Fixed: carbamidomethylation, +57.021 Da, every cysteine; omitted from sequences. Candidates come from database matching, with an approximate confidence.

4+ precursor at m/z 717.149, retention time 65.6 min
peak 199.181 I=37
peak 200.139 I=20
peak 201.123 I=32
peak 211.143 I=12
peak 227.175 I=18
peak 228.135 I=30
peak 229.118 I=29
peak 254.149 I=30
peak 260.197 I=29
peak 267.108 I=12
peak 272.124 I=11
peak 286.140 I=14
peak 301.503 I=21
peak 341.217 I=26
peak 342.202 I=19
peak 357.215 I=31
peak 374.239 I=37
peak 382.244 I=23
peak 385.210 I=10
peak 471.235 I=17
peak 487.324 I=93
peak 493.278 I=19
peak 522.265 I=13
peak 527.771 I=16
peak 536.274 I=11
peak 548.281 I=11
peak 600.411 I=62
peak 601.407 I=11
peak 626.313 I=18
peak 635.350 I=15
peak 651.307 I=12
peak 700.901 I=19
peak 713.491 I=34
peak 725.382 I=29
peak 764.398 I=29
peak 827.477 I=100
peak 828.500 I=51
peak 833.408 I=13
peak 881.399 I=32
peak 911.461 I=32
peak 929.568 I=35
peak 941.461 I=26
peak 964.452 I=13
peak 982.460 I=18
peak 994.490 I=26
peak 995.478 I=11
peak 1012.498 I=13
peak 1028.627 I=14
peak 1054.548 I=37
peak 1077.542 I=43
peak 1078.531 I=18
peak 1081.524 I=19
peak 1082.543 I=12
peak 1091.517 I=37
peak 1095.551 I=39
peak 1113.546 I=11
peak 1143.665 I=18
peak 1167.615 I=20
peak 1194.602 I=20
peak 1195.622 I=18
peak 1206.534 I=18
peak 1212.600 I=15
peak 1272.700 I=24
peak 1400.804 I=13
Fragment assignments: y(2) at 260.197, y(3) at 374.239, y(4) at 487.324, y(5) at 600.411, y(6) at 713.491, y(8) at 929.568, y(9) at 1028.627, y(10) at 1143.665, y(11) at 1272.700, y(12) at 1400.804, y(12)++ at 700.901, y(15)++ at 827.477, b(2) at 229.118, b(3) at 286.140, b(4) at 385.210, b(6) at 635.350, b(7) at 764.398, b(8) at 911.461, b(9) at 1012.498, b(10) at 1113.546, y(3)-NH3 at 357.215, b(9)-H2O at 994.490, b(10)-H2O at 1095.551, b(10)-H2O++ at 548.281, b(11)-H2O at 1194.602, a(2) at 201.123, int LI-CO at 199.181, int LN-CO at 200.139, int LI at 227.175, int LN at 228.135, int VPG at 254.149, int HE at 267.108, int DGV at 272.124, int ILN at 341.217, int DLI at 342.202, int PGVK at 382.244, int PGVKED at 626.313
First choice: IDGVLHEFTTVPGVKEDVTDLILNIK, probability 0.99
Modifications: none | Chemical formula: C130H213N31O41 | Calculated mass: 2864.5535 Da | Share of listed intensity explained: 65% | Backbone bonds with an ion: 19 of 25 | Species: Streptomyces peucetius | Neutral mass: 2864.567 Da

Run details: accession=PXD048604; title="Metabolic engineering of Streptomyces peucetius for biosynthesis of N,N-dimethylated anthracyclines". organism=Streptomyces peucetius subsp. caesius. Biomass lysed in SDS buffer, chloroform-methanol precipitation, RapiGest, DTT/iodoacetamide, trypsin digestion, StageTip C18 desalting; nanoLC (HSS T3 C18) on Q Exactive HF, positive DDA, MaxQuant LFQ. Protein cleavage by trypsin. The instrument was Q Exactive HF, and the fragmentation method was HCD.